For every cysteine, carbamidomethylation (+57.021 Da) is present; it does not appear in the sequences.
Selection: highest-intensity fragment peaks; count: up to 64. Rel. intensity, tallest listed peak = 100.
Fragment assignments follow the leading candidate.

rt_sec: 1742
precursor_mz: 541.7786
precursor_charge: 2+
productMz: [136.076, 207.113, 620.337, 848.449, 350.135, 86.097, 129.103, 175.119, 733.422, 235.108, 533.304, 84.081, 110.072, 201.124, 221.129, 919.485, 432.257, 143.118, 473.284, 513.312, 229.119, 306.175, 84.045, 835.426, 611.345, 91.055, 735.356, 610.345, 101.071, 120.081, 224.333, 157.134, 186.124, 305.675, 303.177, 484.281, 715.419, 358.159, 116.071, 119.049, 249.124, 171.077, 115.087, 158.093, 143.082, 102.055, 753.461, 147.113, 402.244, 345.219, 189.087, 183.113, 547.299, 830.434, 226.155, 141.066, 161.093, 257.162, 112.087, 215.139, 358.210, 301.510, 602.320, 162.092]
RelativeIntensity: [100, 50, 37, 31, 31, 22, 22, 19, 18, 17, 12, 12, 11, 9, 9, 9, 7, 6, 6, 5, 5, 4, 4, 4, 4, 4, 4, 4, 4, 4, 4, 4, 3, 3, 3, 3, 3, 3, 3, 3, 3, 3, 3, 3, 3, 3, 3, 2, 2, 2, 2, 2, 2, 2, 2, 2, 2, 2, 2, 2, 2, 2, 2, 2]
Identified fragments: 175.119 y1 +R; 432.257 y4 +SAV; 533.304 y5 +T; 620.337 y6 +S; 733.422 y7 +L; 848.449 y8 +D; 919.485 y9 +A; 235.108 b2 +YA; 350.135 b3 +D; 158.093 y1-NH3; 257.162 y2-NH3; 602.320 y6-H2O; 358.210 y7-H2O^2; 830.434 y8-H2O; 207.113 a2; 161.093 internal ST-CO; 171.077 internal ST-H2O; 183.113 internal LS-H2O; 189.087 internal ST; 201.124 internal LS; 229.119 internal DL; 86.097 immonium L/I; 112.087 immonium R-NH3; 136.076 immonium Y
Assignment: YADLSTSAVR
Confidence: 99%
Precursor mass error: +2.1 ppm
Matched intensity: 69%
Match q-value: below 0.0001
Protein: Arginine--tRNA ligase (argS, A0ABY6ID67)
Taxon: Streptomyces peucetius
Measured neutral mass: 1081.543 Da

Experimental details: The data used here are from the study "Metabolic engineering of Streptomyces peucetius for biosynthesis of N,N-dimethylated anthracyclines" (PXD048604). Taxon: Streptomyces peucetius subsp. caesius. Digested with trypsin. The instrument was Q Exactive HF, and the fragmentation method was HCD.